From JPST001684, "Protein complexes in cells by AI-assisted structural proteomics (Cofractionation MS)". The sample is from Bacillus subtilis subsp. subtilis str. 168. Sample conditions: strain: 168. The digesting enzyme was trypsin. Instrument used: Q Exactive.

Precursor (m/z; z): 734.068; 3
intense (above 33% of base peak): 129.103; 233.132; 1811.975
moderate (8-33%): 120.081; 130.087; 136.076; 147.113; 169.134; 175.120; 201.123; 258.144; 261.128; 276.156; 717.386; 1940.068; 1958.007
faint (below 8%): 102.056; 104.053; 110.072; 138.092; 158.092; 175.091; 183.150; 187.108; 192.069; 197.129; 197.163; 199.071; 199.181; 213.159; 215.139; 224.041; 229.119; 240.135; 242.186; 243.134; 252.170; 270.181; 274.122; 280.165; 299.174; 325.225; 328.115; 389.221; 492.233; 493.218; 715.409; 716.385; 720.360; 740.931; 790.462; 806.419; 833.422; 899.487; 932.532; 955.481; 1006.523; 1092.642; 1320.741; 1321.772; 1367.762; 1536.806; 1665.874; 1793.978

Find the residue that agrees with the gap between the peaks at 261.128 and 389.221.
A residue mass of 128.095, that of lysine (K), matches the observed gap of 128.093.

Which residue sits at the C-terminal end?
Lysine (K)

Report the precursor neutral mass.
In daltons, 2199.182, from (m/z − 1.00728) × 3.

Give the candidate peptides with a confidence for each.
M[+15.9949]LKPLGDRVVIELVESEEK 99%

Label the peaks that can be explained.
102.056 imm. E, 104.053 imm. M, 129.103 y_1-H2O, 130.087 y_1-NH3, 147.113 y_1, 197.129 b_2-CH4SO, 201.123 internal VE-CO, 213.159 internal VI, 215.139 internal IE-CO, 229.119 internal VE, 233.132 a_2, 242.186 internal LK, 243.134 internal IE, 258.144 y_2-H2O, 261.128 b_2, 276.156 y_2, 325.225 b_3-CH4SO, 389.221 b_3, 492.233 y_4, 715.409 y_12^2, 740.931 b_13^2, 790.462 b_14^2, 833.422 y_7, 1367.762 b_12, 1793.978 y_16-H2O, 1811.975 y_16, 1940.068 y_17

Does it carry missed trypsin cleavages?
The number of missed sites is 1: after R8.

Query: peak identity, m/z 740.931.
What appears at m/z 740.931 is b_13^2, namely the first 13 residues (MLKPLGDRVVIEL), charge 2+.

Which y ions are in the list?
y1, y2, y4, y7, y12, y16 and y17.

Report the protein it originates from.
Co-chaperonin GroES (groES, P28599), residues 1 to 19.